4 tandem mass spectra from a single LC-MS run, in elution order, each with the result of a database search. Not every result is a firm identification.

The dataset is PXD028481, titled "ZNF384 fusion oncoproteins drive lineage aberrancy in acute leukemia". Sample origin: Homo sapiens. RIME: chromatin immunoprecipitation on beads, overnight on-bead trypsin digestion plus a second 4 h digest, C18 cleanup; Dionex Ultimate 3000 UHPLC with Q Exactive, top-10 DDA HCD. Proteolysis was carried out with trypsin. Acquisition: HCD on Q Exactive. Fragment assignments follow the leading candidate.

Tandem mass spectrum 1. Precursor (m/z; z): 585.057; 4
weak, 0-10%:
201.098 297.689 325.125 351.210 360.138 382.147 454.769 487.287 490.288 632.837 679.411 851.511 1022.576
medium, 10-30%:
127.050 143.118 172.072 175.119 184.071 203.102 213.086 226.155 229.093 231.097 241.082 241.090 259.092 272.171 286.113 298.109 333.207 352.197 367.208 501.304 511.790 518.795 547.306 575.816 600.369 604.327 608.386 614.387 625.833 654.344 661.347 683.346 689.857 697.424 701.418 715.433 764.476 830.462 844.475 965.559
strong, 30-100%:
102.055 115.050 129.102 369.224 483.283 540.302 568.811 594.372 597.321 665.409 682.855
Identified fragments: 175.119 [y1]; 272.171 [y2]; 369.224 [y3]; 594.372 [y5]; 297.689 [y5 2+]; 665.409 [y6]; 333.207 [y6 2+]; 764.476 [y7]; 851.511 [y8]; 454.769 [y9 2+]; 965.559 [y10]; 483.283 [y10 2+]; 1022.576 [y11]; 511.790 [y11 2+]; 540.302 [y12 2+]; 568.811 [y13 2+]; 597.321 [y14 2+]; 625.833 [y15 2+]; 654.344 [y16 2+]; 682.855 [y17 2+]; 501.304 [b5]; 614.387 [b6]; 715.433 [b7]; 844.475 [b8]; 352.197 [y3-NH3]; 697.424 [b7-H2O]; 115.050 [internal GG]; 172.072 [internal GGG]; 203.102 [internal TE-CO]; 213.086 [internal TE-H2O]; 226.155 [internal PK]; 229.093 [internal GGGG]; 231.097 [internal TE]; 241.082 [internal EE-H2O]; 259.092 [internal EE]; 360.138 [internal TEE]; 102.055 [imm. E]
Putative IDs:
#1 K(+14.02)VASTLTEEGGGGGGGGGSVAPKPPR, probability 40%
#2 KVASTLTEE(+14.02)GGGGGGGGGSVAPKPPR, probability 15%
#3 KVASTLTE(+14.02)EGGGGGGGGGSVAPKPPR, probability 15%
The fragments leave the site open.

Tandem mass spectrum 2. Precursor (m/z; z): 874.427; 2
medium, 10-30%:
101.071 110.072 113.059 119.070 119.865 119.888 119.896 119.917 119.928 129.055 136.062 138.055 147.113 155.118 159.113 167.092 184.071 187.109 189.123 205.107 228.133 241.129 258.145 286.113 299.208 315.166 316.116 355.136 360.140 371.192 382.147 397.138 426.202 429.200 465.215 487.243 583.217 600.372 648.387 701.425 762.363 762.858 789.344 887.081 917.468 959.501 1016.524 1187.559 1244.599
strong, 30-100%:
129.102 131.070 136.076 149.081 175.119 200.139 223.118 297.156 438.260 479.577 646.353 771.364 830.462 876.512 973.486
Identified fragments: 189.123 [y2]; 789.344 [y12]; 299.208 [b3]; 600.372 [b6]; 701.425 [b7]; 830.462 [b8]; 959.501 [b9]; 1016.524 [b10]; 258.145 [y3-H2O]; 315.166 [y4-H2O]; 771.364 [b19-H2O 2+]
Putative IDs:
#1 KVASTLTEEGGGGGGGGGSVA, probability 90%
Modifications: none | Monoisotopic mass: 1746.8384 Da | Share of listed intensity explained: 17% | Peptide ends: one end was not made by the enzyme | Stretches of unproven order: K1-A3, S4-L6, G11-S19, V20-A21

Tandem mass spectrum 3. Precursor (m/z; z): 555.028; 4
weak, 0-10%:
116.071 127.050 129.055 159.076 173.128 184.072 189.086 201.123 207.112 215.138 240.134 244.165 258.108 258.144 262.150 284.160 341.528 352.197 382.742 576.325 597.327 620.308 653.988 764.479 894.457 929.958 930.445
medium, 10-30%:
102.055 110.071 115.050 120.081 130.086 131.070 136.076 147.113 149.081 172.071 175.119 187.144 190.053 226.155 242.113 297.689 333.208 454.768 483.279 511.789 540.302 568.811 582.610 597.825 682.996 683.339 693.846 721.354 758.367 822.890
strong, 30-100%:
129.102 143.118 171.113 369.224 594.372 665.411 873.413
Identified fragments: 175.119 [y1]; 369.224 [y3]; 594.372 [y5]; 297.689 [y5 2+]; 665.411 [y6]; 333.208 [y6 2+]; 764.479 [y7]; 382.742 [y7 2+]; 454.768 [y9 2+]; 483.279 [y10 2+]; 511.789 [y11 2+]; 341.528 [y11 3+]; 540.302 [y12 2+]; 568.811 [y13 2+]; 597.327 [y14 2+]; 758.367 [y18 2+]; 822.890 [y19 2+]; 873.413 [y20 2+]; 582.610 [y20 3+]; 929.958 [y21 2+]; 620.308 [y21 3+]; 653.988 [y22 3+]; 682.996 [y23 3+]; 171.113 [b2]; 258.144 [b3]; 352.197 [y3-NH3]; 240.134 [b3-H2O]; 143.118 [a2]; 115.050 [internal GG]; 159.076 [internal AS]; 172.071 [internal GGG]; 187.144 [internal TL-CO]; 189.086 [internal ST]; 215.138 [internal TL]; 226.155 [internal PK]; 102.055 [imm. E]
Putative IDs:
#1 VASTLTEEGGGGGGGGGSVAPKPPR + a sodium ion in place of a proton (+21.982 Da) (site open), probability 90%

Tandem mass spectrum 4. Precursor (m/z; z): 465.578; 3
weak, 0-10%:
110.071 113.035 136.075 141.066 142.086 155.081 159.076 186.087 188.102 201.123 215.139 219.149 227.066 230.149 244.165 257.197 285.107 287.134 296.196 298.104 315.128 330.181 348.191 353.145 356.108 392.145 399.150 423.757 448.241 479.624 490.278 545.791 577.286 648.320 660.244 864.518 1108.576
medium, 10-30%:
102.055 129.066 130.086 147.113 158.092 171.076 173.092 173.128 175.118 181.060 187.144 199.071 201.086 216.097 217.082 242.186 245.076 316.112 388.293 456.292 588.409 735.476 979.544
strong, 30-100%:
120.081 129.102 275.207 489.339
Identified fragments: 147.113 [y1]; 275.207 [y2]; 388.293 [y3]; 489.339 [y4]; 588.409 [y5]; 735.476 [y6]; 864.518 [y7]; 979.544 [y8]; 490.278 [y8 2+]; 216.097 [b2]; 287.134 [b3]; 660.244 [b6]; 129.102 [y1-H2O]; 130.086 [y1-NH3]; 257.197 [y2-H2O]; 423.757 [y7-H2O 2+]; 545.791 [y9-H2O 2+]; 199.071 [b2-NH3]; 399.150 [b4-NH3]; 188.102 [a2]; 158.092 [internal NA-CO]; 173.092 [internal AE-CO]; 173.128 [internal VT-CO]; 186.087 [internal NA]; 187.144 [internal TI-CO]; 201.086 [internal AE]; 201.123 [internal VT]; 215.139 [internal TI]; 217.082 [internal EN(+0.98)-CO]; 227.066 [internal EN(+0.98)-H2O]; 242.186 [internal IK]; 245.076 [internal EN(+0.98)]; 298.104 [internal AEN(+0.98)-H2O]; 315.128 [internal NAE]; 316.112 [internal AEN(+0.98)]; 330.181 [internal FVT-H2O]; 348.191 [internal FVT]; 392.145 [internal N(+0.98)EF]; 102.055 [imm. E]; 120.081 [imm. F]
Putative IDs:
#1 TNAEN(+0.98)EFVTIKK, probability 99%
Modifications: deamidation on N5 | Monoisotopic mass: 1393.7089 Da | Share of listed intensity explained: 78% | Stretches of unproven order: T1-N2